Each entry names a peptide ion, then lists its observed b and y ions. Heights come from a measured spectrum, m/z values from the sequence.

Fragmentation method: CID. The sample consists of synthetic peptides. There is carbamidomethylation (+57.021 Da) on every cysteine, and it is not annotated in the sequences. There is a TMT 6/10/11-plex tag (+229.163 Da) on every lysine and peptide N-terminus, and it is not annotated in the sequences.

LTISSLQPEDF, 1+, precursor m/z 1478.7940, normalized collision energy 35
444.302 3 b2
507.209 1 y4
557.386 7 b3
644.418 10 b4
731.450 14 b5
844.534 21 b6
972.593 100 b7
1198.688 8 b9
1313.715 43 b10

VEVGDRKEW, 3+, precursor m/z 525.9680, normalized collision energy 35
205.097 3 y1
329.239 6 b1
424.253 56 y4^2+
443.253 10 b6^2+
458.281 100 b2
481.766 3 y5^2+
510.277 4 y6^2+
557.350 5 b3
559.811 38 y7^2+
614.371 6 b4
624.333 9 y8^2+
686.403 1 b8^2+
691.398 9 y3
729.398 24 b5

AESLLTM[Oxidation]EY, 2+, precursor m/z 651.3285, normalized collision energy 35
311.124 12 y2
430.250 8 b2
458.159 35 y3
517.282 8 b3
559.207 63 y4
630.366 25 b4
672.291 18 y5
743.450 100 b5
785.375 3 y6
844.498 63 b6
872.407 3 y7
991.533 65 b7
1120.576 10 b8

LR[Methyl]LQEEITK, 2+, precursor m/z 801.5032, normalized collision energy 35
343.254 15 b1
360.229 5 y4^2+
376.276 59 y1
477.323 58 y2
506.803 7 b6^2+
513.371 19 b2
563.345 3 b7^2+
590.407 74 y3
613.869 7 b8^2+
626.455 5 b3
630.380 9 y8^2+
719.450 82 y4
754.514 14 b4
848.493 14 y5
883.556 89 b5
976.551 20 y6
1012.599 100 b6
1089.635 57 y7
1125.683 32 b7
1226.731 31 b8
1259.752 4 y8

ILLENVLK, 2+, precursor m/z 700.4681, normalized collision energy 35
343.254 57 b1
351.739 3 y4^2+
376.276 100 y1
416.260 5 y5^2+
456.338 75 b2
472.803 5 y6^2+
489.360 85 y2
529.345 5 y7^2+
569.422 76 b3
588.428 34 y3
702.471 3 y4
812.508 50 b5
831.514 78 y5
911.576 56 b6
944.598 63 y6
1024.660 40 b7
1057.682 95 y7

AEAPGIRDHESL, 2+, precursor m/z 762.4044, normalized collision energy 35
301.207 18 b1
348.177 1 y3
430.250 74 b2
435.227 1 y7^2+
462.777 30 b7^2+
463.738 2 y8^2+
485.235 24 y4
501.287 49 b3
512.265 4 y9^2+
520.290 100 b8^2+
588.820 44 b9^2+
598.340 10 b4
600.262 9 y5
612.304 6 y11^2+
653.341 92 b10^2+
655.361 16 b5
696.857 76 b11^2+
756.363 8 y6
768.445 9 b6
869.448 2 y7
924.546 9 b7
926.469 12 y8
1023.522 85 y9
1039.573 51 b8
1094.559 58 y10
1223.601 19 y11
1305.675 1 b10

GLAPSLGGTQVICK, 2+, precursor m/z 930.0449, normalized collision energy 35
287.192 14 b1
376.276 20 y1
400.276 42 b2
471.313 62 b3
536.306 36 y2
546.308 1 y8^2+
568.366 2 b4
602.850 3 y9^2+
646.366 5 y10^2+
649.390 32 y3
655.398 15 b5
694.892 9 y11^2+
730.411 3 y12^2+
748.459 18 y4
768.482 23 b6
786.953 1 y13^2+
825.503 18 b7
876.517 16 y5
882.525 11 b8
977.565 13 y6
983.572 8 b9
1034.587 19 y7
1091.608 47 y8
1111.631 16 b10
1204.692 11 y9
1210.699 27 b11
1291.724 9 y10
1323.783 19 b12
1388.777 100 y11
1459.814 19 y12
1483.814 4 b13
1572.898 3 y13

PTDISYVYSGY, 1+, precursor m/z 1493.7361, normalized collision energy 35
428.271 1 b2
543.298 44 b3
656.382 18 b4
743.414 24 b5
906.477 51 b6
1005.545 100 b7
1168.609 61 b8
1255.641 35 b9
1312.662 20 b10

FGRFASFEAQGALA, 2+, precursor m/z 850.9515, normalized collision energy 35
459.256 1 y5
521.787 1 b7^2+
530.293 1 y6
586.309 10 b8^2+
590.361 2 b3
621.827 5 b9^2+
634.325 2 y12^2+
659.336 2 y7
662.836 2 y13^2+
685.856 14 b10^2+
714.367 24 b11^2+
737.430 7 b4
749.886 90 b12^2+
806.404 100 y8
808.467 6 b5
895.499 1 b6
964.473 3 y10
1042.567 3 b7
1111.542 4 y11
1171.610 4 b8
1242.647 4 b9
1324.664 2 y13
1370.705 2 b10
1427.727 2 b11
1498.764 2 b12

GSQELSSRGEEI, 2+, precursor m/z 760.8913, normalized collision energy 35
287.192 3 b1
374.224 5 b2
502.282 8 b3
537.791 32 b8^2+
566.301 5 b9^2+
603.310 8 y5
630.823 45 b10^2+
631.325 58 b4
690.342 5 y6
695.344 100 b11^2+
744.409 24 b5
777.374 13 y7
831.441 16 b6
890.458 29 y8
918.473 8 b7
1019.500 5 y9
1147.559 5 y10
1234.591 5 y11